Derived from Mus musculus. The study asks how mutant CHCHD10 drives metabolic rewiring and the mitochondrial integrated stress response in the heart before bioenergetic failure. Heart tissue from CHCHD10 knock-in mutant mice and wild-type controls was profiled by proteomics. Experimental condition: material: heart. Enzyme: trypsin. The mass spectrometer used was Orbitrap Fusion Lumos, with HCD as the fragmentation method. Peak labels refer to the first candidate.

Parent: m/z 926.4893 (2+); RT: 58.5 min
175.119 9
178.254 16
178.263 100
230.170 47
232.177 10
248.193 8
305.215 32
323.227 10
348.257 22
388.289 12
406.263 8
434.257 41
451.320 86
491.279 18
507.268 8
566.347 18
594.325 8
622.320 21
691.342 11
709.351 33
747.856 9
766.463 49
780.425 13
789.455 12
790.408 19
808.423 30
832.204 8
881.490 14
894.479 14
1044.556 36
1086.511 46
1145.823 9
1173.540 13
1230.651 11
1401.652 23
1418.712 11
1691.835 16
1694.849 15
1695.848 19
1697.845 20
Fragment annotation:
305.215  intact tag
406.263  a1
434.257  b1
451.320  y1
491.279  b2
566.347  y2
594.325  a3
622.320  b3
691.342  b4-H2O
709.351  b4
766.463  y4
780.425  a5
790.408  b5-H2O
808.423  b5
881.490  y5
1044.556  y6
1086.511  b7
1173.540  b8
1230.651  y8
1401.652  b10
1418.712  y10
Proposed peptides:
1. [+304.2071]-EGMSVYDSLDK[+304.2071] (99%)
Mods: a TMTpro tag on the N-terminus and a TMTpro tag on K11; Chemical formula: C68[13C]14H132N14[15N]4O27S; Monoisotopic mass: 1850.9581 Da; Precursor error: +3.2 ppm; Stretches of unproven order: none